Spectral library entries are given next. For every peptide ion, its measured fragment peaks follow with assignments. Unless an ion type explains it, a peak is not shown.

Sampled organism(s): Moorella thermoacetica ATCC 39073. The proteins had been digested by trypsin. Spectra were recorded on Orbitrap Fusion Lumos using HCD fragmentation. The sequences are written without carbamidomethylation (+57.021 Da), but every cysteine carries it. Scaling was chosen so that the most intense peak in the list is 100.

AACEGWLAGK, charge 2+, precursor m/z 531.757
129.102/73 = y1-H2O;133.043/44 = imm(C(cam));143.082/100 = b2;147.113/78 = y1
204.135/46 = y2;275.172/63 = y3;460.718/36 = y8²⁺;631.358/88 = y6
760.402/81 = y7;920.435/76 = y8
Certainty: near certain, 99%

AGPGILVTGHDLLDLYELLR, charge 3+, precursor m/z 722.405
155.082/44 = internal-GP;175.119/23 = y1;268.166/32 = internal-PGI;283.140/32 = b4
368.230/41 = a5;381.251/16 = internal-PGIL;396.224/22 = b5;401.288/25 = y3
411.163/18 = internal-TGHD;530.330/33 = y4;693.394/68 = y5;700.384/26 = y11²⁺
700.886/27 = y11²⁺ isotope;779.418/36 = y13²⁺;779.920/45 = y13²⁺ isotope;806.478/67 = y6
828.954/36 = y14²⁺;829.453/50 = y14²⁺ isotope;885.495/60 = y15²⁺;885.996/100 = y15²⁺ isotope
921.505/100 = y7;970.551/23 = y17²⁺;971.048/53 = y17²⁺ isotope;1034.590/65 = y8
1147.673/43 = y9;1262.700/57 = y10;1456.788/18 = y12;1557.834/18 = y13
1558.831/22 = y13 isotope
Certainty: near certain, 99%